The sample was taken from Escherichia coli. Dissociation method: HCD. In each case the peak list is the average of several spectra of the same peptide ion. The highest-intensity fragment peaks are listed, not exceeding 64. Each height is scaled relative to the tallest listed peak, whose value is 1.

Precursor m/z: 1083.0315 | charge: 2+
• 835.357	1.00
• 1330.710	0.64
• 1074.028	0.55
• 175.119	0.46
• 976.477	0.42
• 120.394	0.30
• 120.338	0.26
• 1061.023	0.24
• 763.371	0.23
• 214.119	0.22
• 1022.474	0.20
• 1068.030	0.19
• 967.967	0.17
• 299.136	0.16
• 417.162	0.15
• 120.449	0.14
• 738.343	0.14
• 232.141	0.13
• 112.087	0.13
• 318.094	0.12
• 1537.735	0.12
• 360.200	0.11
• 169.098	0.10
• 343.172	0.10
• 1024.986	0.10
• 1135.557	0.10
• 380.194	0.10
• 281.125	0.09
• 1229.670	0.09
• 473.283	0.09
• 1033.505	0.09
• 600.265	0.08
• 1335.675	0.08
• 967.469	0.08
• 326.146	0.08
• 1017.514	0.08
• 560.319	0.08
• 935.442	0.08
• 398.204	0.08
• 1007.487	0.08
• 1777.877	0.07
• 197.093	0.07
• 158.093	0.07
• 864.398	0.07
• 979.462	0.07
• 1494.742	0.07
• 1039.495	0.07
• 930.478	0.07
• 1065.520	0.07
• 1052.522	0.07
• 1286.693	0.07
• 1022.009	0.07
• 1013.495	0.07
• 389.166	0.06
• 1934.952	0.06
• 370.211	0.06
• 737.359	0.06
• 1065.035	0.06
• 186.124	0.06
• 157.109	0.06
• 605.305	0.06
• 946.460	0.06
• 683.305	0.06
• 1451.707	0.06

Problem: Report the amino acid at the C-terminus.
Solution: Arginine (R)

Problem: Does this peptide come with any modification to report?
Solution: Yes, this peptide has a sodium ion in place of a proton on D9.

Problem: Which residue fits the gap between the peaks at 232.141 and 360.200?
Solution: Delta = 128.059; match: glutamine (Q) (residue mass 128.059).

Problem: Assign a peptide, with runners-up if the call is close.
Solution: VNPGGSVSDTVISAGGGQSLQGR with a sodium ion in place of a proton (+21.982 Da) (unlocalised)
Chance of being right: 99%
Other contenders: none

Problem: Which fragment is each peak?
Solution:
ion	m/z
y1	175.12
y2	232.14
y3	360.20
y4	473.28
y5	560.32
y10	930.48
y11	1017.51
y13	1229.67
y14	1330.71
y21 2+	976.48
y22 2+	1033.51
b2	214.12
b9	835.36
y1-H2O	157.11
y1-NH3	158.09
y3-NH3	343.17
y16-NH3	1537.74
y21-H2O 2+	967.47
y21-NH3 2+	967.97
y22-NH3 2+	1024.99
b2-NH3	197.09
a2	186.12
prec-H2O 2+	1074.03
internal PGGS	299.14
internal NPGG	326.15
internal PGGSV	398.20
immonium R-NH3	112.09

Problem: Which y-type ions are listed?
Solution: y1, y2, y3, y4, y5, y10, y11, y13, y14, y21 and y22.